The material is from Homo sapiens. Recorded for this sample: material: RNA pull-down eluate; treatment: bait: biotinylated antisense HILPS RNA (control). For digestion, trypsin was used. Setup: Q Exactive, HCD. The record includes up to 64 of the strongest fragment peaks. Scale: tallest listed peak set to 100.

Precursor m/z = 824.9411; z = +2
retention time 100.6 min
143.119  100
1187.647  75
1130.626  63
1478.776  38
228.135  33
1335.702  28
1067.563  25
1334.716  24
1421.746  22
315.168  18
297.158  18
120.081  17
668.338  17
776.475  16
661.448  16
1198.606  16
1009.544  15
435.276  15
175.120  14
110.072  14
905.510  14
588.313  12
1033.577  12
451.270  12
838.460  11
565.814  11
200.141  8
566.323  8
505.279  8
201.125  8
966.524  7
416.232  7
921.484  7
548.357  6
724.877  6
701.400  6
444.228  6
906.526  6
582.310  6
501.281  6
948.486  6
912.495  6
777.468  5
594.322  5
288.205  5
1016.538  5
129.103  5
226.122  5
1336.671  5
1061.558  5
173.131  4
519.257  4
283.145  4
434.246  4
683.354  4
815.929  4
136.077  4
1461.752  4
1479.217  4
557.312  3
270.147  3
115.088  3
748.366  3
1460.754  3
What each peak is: 175.12 = y1 +R, 288.21 = y2 +L, 435.28 = y3 +F, 548.36 = y4 +L, 661.45 = y5 +L, 776.48 = y6 +D, 905.51 = y7 +E, 1033.58 = y8 +Q, 1130.63 = y9 +P, 565.81 = y9^2, 1187.65 = y10 +G, 594.32 = y10^2, 1334.72 = y11 +F, 1421.75 = y12 +S, 1478.78 = y13 +G, 228.14 = b2 +(cam)-IG, 315.17 = b3 +S, 519.26 = b5 +FG, 1016.54 = y8-NH3, 557.31 = y9-NH3^2, 1460.75 = y13-H2O, 1461.75 = y13-NH3, 297.16 = b3-H2O, 444.23 = b4-H2O, 143.12 = a1, 200.14 = a2, 815.93 = precursor-H2O^2, 226.12 = PQ internal, 120.08 = F immonium
Assignment: (cam)-IGSFGPQEDLLFLR
Confidence: 0.80
Observed mass: 1647.868 Da